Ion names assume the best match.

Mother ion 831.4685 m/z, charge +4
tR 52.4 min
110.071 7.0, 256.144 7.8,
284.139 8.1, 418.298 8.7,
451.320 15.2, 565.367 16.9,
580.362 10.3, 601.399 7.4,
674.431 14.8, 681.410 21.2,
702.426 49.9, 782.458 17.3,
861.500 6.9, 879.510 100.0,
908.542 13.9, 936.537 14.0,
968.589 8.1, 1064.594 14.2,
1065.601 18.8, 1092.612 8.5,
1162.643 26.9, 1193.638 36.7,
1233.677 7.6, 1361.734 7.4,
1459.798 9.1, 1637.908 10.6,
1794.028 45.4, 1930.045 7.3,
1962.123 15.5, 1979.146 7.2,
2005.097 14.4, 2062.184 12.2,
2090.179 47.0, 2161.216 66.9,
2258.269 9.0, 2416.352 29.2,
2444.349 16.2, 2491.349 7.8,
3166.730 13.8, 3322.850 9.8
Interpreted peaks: 451.320 -> y1, 580.362 -> y2, 681.410 -> y3, 782.458 -> y4, 879.510 -> y5, 1162.643 -> y7, 1233.677 -> y8, 418.298 -> b1, 565.367 -> b2, 702.426 -> b3, 936.537 -> b5, 1064.594 -> b6, 1193.638 -> b7, 1361.734 -> b9, 1794.028 -> b10, 1962.123 -> b12, 2090.179 -> b13, 2161.216 -> b14, 2258.269 -> b15, 2444.349 -> b16, 861.500 -> y5-H2O, 674.431 -> a3, 908.542 -> a5, 2062.184 -> a13, 2416.352 -> a16, 3322.850 -> prec, 256.144 -> internal PW-CO, 284.139 -> internal PW, 601.399 -> internal PAK(+304.21), 110.071 -> immonium H, 1065.601 -> b6 iso1
Potential peptides:
1. (+304.21)-LFHPHQEPAK(+304.21)PAQAPWPTTEK(+304.21), probability 0.99
Mods: a TMTpro tag on the N-terminus, a TMTpro tag on K10 and a TMTpro tag on K21
Calculated monoisotopic mass: 3321.8444 Da
Mass error: +0.1 ppm
Share of listed intensity explained: 89%
Backbone bonds with an ion: 17 of 20
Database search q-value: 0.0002
Taxon: Rattus norvegicus
Precursor neutral mass: 3321.845 Da

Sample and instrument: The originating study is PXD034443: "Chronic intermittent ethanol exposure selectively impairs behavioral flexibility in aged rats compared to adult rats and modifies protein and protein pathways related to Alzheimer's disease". Source species: Rattus norvegicus. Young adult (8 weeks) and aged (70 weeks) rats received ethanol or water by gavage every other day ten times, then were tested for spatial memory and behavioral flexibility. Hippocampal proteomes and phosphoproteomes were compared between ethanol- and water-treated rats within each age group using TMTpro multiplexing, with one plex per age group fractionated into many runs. The proteins were cleaved with trypsin. The experiment used Q Exactive HF as its mass spectrometer.